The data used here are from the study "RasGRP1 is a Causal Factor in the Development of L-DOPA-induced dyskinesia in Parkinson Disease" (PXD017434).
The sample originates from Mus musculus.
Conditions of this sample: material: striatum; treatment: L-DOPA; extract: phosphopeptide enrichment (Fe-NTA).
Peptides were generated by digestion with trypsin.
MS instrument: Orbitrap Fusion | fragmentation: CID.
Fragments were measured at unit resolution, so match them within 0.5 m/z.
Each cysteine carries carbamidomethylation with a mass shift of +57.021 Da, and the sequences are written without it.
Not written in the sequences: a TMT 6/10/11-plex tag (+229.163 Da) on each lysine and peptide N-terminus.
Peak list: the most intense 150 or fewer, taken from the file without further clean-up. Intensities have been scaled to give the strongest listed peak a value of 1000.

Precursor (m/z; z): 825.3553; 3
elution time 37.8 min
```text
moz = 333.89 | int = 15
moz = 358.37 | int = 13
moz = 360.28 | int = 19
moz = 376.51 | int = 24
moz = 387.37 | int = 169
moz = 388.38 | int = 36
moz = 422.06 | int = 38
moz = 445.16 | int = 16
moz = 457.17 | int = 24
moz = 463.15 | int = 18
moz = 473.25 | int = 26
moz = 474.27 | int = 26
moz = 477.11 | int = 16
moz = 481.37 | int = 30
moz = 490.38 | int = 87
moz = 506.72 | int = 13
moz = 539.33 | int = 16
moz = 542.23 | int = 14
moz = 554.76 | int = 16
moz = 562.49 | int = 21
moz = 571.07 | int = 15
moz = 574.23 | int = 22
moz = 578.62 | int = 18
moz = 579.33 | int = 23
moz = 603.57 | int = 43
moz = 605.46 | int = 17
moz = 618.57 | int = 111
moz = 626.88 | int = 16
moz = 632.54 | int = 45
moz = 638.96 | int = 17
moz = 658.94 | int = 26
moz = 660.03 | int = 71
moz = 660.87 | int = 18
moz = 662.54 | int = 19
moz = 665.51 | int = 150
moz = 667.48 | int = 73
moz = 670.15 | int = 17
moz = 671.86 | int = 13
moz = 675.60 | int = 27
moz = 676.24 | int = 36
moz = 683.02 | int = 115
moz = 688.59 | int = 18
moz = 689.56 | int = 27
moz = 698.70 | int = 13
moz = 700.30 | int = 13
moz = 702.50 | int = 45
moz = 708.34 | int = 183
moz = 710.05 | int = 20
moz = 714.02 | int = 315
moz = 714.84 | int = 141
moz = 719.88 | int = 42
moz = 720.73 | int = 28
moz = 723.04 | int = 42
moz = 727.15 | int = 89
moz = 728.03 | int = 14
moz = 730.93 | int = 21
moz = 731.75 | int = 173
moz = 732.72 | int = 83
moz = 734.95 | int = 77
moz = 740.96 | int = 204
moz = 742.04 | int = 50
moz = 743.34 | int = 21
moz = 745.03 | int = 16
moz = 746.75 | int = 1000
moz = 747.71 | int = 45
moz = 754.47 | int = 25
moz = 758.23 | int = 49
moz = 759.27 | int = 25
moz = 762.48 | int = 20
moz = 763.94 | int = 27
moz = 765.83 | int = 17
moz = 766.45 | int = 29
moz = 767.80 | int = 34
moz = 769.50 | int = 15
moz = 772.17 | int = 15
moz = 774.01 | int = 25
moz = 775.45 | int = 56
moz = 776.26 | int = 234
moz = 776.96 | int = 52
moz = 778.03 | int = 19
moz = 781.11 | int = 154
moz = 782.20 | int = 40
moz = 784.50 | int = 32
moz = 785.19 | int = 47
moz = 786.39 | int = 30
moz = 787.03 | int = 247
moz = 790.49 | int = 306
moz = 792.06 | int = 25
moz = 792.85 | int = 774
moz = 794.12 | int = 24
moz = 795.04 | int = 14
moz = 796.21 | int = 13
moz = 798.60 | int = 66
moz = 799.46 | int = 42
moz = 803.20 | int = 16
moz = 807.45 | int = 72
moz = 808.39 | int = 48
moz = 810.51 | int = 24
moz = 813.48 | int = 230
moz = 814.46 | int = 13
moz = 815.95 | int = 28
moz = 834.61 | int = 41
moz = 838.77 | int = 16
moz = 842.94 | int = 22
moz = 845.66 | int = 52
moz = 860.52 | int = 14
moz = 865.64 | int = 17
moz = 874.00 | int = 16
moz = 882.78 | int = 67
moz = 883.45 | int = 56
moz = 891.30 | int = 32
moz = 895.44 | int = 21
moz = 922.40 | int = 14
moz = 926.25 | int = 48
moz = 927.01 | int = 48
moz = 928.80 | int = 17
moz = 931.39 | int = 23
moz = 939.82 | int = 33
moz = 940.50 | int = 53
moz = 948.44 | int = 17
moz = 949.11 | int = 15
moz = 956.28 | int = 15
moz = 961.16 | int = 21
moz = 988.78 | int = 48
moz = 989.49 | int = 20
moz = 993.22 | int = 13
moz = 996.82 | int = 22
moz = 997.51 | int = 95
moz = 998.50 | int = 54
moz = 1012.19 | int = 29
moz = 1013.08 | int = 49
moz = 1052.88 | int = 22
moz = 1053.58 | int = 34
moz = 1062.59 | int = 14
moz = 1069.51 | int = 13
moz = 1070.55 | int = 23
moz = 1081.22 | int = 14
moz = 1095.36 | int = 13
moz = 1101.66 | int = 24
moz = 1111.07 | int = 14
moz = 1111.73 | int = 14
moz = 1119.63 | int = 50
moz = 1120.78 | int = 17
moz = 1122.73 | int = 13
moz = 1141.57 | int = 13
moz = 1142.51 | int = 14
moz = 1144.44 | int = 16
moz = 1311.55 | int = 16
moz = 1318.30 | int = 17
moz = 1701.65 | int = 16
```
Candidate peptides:
1. AKDS[Phospho]HQQESTNNDEDMS - 99%
Mods: phosphorylation on S4 | Calculated monoisotopic mass: 2473.0470 Da | Precursor error: -1.2 ppm | Matched intensity: 46% | Bond coverage: 8 of 16 | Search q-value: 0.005 | Protein match: Proenkephalin-A (Penk, P22005) | Protein's organism: Mus musculus | Measured neutral mass: 2473.044 Da | Stretches of unproven order: A1-D3, H5-E8, T10-D13
Peaks accounted for:
- 767.80: y13 2+
- 387.37: b3 2+
- 940.50: b4
- 731.75: b8 2+
- 775.45: b9 2+
- 997.51: b13 2+
- 665.51: b13 3+
- 708.34: b14 3+
- 1119.63: b15 2+
- 746.75: b15 3+
- 790.49: b16 3+
- 422.06: b4-H3PO4 2+
- 490.38: b5-H3PO4 2+
- 618.57: b7-H3PO4 2+
- 683.02: b8-H3PO4 2+
- 776.96: b10-H3PO4 2+
- 891.30: b12-H3PO4 2+
- 1013.08: b14-H3PO4 2+
- 1070.55: b15-H3PO4 2+
- 714.02: b15-H3PO4 3+
- 792.85: precursor-H3PO4 3+